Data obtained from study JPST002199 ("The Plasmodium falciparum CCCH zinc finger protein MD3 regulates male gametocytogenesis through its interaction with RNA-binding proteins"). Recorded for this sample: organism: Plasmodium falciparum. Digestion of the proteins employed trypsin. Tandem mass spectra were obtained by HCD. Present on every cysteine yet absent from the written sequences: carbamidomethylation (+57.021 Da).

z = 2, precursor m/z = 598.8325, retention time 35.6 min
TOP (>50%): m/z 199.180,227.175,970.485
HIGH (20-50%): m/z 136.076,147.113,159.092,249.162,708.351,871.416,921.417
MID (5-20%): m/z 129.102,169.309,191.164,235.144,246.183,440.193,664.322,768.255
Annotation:
  147.113 y1 +K
  246.183 y2 +V
  708.351 y6
  871.416 y7 +Y
  970.485 y8 +V
  227.175 b2 +II
  129.102 y1-H2O
  199.180 a2
  136.076 immonium Y
Potential peptides:
  IIVYFADEVK	0.99
Modifications: none; Elemental formula: C58H89N11O16; Precursor mass error: +1.3 ppm; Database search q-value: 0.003; Order not fixed by the main ion series: F5-E8